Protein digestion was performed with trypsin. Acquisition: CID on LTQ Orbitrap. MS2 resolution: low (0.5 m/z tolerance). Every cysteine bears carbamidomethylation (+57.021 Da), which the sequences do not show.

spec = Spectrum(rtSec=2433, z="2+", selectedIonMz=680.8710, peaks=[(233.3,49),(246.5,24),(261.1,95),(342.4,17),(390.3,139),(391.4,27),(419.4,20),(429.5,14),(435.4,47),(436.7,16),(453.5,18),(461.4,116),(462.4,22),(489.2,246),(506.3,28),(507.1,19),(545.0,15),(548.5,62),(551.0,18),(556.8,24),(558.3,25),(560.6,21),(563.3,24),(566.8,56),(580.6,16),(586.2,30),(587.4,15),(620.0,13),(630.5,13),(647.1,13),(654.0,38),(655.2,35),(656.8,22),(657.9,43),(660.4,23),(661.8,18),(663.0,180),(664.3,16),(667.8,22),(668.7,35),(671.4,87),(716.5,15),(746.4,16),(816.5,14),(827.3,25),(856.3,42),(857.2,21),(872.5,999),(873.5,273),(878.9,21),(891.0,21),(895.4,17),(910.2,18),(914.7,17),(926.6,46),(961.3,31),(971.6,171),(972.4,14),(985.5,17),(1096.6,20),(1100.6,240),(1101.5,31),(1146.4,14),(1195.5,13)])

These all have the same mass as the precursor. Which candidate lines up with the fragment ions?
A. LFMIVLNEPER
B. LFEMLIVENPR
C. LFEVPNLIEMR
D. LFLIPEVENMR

C, namely LFEVPNLIEMR.

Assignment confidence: firm
Fragment annotation:
a2	233.3
b2	261.1
b3	390.3
b3 iso1	391.4
y3	435.4
a4	461.4
b4	489.2
y4	548.5
a5	558.3
b5	586.2
b5 iso1	587.4
y7	872.5
y7 iso1	873.5
b8	926.6
y8	971.6
y8 iso1	972.4
y9	1100.6
y9 iso1	1101.5